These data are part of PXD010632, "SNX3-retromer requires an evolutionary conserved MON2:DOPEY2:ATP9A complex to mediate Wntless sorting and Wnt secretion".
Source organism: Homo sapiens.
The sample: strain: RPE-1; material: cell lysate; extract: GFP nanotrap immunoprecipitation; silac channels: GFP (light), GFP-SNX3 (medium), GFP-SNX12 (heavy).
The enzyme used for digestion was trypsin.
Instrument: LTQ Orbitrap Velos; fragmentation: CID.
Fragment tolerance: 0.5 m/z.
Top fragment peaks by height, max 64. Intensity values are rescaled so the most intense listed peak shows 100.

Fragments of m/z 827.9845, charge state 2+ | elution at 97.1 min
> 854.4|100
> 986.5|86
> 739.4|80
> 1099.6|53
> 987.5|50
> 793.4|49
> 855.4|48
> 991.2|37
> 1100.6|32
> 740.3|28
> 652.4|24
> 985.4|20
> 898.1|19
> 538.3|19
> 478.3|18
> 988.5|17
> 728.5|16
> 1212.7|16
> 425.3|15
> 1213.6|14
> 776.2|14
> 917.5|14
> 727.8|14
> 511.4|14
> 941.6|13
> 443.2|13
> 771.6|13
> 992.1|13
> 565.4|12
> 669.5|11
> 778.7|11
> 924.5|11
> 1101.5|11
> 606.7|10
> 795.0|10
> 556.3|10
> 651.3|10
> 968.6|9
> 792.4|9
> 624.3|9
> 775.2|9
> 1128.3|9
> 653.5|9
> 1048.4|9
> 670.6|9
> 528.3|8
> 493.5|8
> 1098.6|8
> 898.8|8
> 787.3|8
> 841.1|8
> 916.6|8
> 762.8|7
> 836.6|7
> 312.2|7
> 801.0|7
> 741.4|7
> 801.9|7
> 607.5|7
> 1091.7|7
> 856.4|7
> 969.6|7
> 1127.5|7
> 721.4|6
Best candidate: LSLELLK(+4)DSSSPSLR(+6) (99%)
Elemental formula: C65[13C]6H121[2H]4N19O25
Error: -0.1 ppm
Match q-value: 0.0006
Protein's organism: Homo sapiens
Matched peaks: b4+ at 443.2, y4+ at 478.3, a5+ at 528.3, b5-H2O+ at 538.3, b5+ at 556.3, y5+ at 565.4, b6-H2O+ at 651.3, y6+ at 652.4, y6+ iso1 at 653.5, b6+ at 669.5, y7-H2O+ at 721.4, y7+ at 739.4, y7+ iso1 at 740.3, y14++ at 771.6, y8+ at 854.4, y8+ iso1 at 855.4, b8+ at 916.6, y9+ at 986.5, y9+ iso1 at 987.5, y10+ at 1099.6, y10+ iso1 at 1100.6, y11+ at 1212.7, y11+ iso1 at 1213.6